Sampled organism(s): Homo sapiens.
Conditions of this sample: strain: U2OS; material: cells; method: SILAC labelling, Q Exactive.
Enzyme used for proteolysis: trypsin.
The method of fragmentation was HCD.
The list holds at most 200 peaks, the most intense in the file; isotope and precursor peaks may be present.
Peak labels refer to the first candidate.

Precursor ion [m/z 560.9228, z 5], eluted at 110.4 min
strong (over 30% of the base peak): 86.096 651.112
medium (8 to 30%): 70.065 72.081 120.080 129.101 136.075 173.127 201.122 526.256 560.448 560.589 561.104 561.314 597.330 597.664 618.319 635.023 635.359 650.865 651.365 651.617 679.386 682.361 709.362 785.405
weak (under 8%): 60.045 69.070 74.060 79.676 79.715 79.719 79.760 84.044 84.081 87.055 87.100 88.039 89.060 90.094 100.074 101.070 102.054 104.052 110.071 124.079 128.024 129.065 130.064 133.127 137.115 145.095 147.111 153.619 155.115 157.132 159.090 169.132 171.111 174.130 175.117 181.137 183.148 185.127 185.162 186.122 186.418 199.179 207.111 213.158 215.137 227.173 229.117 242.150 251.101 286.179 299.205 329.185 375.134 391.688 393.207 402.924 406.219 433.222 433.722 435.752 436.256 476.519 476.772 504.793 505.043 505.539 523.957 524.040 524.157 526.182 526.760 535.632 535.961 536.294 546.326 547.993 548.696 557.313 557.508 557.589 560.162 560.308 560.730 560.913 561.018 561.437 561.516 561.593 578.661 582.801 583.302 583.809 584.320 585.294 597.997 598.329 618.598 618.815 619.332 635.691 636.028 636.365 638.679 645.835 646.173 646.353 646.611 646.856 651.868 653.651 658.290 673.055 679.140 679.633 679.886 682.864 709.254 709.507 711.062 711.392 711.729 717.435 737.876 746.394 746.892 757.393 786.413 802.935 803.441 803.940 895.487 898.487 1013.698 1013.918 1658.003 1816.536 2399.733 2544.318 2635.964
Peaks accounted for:
- y1 +R, 175.117
- y6^2, 433.222
- y8^2 +GE, 526.256
- y9^2 +L, 582.801
- y10^2 +A, 618.319
- y11^2 +K, 682.361
- y12^2 +Q, 746.394
- y13^2 +I, 802.935
- y13^3, 535.632
- y15^2 +GK, 895.487
- y15^3, 597.330
- y16^3 +L, 635.023
- y18^3 +DL, 711.062
- b2 +SL, 201.122
- b7, 785.405
- b7^2, 393.207
- b8 +L, 898.487
- b15^3, 546.326
- y12-NH3^2, 737.876
- a1, 60.045
- a2, 173.127
- precursor-H2O^5, 557.313
- precursor-NH3^5, 557.508
- precursor^5, 560.913
- int(LA-CO), 157.132
- int(LG), 171.111
- int(LA), 185.127
- int(GK), 186.122
- int(LL-CO), 199.179
- int(LL), 227.173
- int(DL), 229.117
- int(LGK), 299.205
- immonium E-H2O, 84.044
- immonium K-NH3, 84.081
- immonium L/I, 86.096
- immonium D, 88.039
- immonium Q, 101.070
- immonium E, 102.054
- immonium Y, 136.075
- immonium L/I+i, 87.100
- a2+i, 174.130
- y6^2+i, 433.722
- y8^2+i, 526.760
- y13^3+i, 535.961
- y13^3+2i, 536.294
- y9^2+i, 583.302
- y15^3+i, 597.664
- y15^3+2i, 597.997
- y15^3+3i, 598.329
- y10^2+i, 618.815
- y16^3+i, 635.359
- y16^3+2i, 635.691
- y16^3+3i, 636.028
- y11^2+i, 682.864
- y18^3+i, 711.392
- y18^3+2i, 711.729
- y12^2+i, 746.892
- b7+i, 786.413
- y13^2+i, 803.441
- y13^2+2i, 803.940
Top hit: SLERLADLLGKIQKALGEYLERER
Est. probability: 99%
PTMs: none | Molecular formula: C123H210N36O38 | Theoretical neutral mass: 2799.5607 Da | Explained intensity: 50% | Bonds covered: 13 of 23 | Protein's organism: Homo sapiens | Precursor neutral mass: 2799.578 Da